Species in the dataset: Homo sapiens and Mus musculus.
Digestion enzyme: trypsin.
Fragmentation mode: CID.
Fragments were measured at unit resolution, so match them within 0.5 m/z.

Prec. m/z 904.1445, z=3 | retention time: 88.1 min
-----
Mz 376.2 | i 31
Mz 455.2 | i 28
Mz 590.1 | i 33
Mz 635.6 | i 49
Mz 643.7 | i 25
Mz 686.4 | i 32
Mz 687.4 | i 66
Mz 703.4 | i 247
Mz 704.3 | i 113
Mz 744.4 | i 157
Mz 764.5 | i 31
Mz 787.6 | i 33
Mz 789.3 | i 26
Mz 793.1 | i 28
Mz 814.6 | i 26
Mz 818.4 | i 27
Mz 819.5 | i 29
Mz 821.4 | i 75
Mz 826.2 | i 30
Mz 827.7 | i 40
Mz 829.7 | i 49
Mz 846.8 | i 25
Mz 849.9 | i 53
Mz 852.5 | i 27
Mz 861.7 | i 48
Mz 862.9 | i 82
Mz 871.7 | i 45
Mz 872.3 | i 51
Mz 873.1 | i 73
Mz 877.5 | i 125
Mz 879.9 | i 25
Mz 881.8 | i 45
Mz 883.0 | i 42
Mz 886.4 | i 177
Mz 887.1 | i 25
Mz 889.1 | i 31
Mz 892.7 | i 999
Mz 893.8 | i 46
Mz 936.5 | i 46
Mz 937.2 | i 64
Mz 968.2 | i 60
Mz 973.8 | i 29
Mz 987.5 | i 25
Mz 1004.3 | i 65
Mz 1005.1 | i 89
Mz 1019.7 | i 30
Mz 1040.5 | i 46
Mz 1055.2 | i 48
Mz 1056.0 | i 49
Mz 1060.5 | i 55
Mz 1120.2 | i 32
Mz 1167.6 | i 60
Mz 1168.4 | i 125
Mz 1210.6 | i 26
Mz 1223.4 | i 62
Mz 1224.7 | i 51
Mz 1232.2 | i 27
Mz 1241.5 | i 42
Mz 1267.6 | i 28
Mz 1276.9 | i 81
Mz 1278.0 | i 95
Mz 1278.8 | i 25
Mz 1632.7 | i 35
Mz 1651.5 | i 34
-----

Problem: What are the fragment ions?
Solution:
376.2 y1
687.4 b9^2+
703.4 b5
704.3 b5 M+1
744.4 b10^2+
764.5 y5
793.1 b11^2+
821.4 y6
862.9 b13-18^2+
1060.5 b6
1168.4 b19^2+
1223.4 y10

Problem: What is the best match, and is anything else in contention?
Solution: (+229.16)-GISTDK(+229.16)PSENPASFGESGDK(+229.16) [almost certain]

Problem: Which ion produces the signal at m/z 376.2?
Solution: At m/z 376.2 the ion is y1, which denotes the last residue (K), charge 1+.

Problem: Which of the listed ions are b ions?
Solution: b5, b6, b9, b10, b11 and b19.

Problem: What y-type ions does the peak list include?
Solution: y1, y5, y6 and y10.

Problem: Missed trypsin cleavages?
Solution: Missed cleavages: none.